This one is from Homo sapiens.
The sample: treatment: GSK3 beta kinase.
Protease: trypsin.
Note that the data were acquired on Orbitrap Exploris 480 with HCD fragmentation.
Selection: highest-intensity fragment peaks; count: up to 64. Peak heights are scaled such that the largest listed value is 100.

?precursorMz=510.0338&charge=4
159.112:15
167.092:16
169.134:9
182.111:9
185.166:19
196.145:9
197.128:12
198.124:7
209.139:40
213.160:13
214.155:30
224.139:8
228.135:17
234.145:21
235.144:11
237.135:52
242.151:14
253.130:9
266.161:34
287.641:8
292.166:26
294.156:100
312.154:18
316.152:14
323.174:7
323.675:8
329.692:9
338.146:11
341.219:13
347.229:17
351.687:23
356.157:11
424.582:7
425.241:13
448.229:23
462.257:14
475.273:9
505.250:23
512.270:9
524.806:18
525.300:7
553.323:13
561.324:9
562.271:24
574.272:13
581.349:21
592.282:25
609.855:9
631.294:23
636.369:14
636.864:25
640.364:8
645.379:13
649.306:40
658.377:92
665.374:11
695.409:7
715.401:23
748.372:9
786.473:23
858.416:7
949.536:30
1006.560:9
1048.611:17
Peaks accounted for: a1 167.092, int(VP-CO) 169.134, int(IV-CO) 185.166, int(VP) 197.128, int(IV) 213.160, int(QI-CO) 214.155, int(VQ) 228.135, y2 234.145, int(QI) 242.151, b5(2+) 253.130, a2 266.161, int(YK) 292.166, b2 294.156, int(PVD) 312.154, b7-H2O(2+) 316.152, y6(2+) 329.692, int(VQI) 341.219, y3 347.229, int(PGGGS) 356.157, int(PVDL) 425.241, b4 448.229, y4 462.257, y8(2+) 475.273, b5 505.250, int(PVDLS) 512.270, y9(2+) 524.806, y5 561.324, b6 562.271, y10(2+) 581.349, b7-H2O 631.294, y11-H2O(2+) 636.369, y11-NH3(2+) 636.864, y6-H2O 640.364, y11(2+) 645.379, b7 649.306, y6 658.377, b8 748.372, y7 786.473, b9-H2O 858.416, y8 949.536, y9 1048.611
ID: H(+57.02)VPGGGSVQIVYKPVDLSK (confidence 0.35); or (+57.02)-HVPGGGSVQIVYKPVDLSK (confidence 0.35); or other (confidence 0.30)
Positional isomers that this scan does not fully resolve.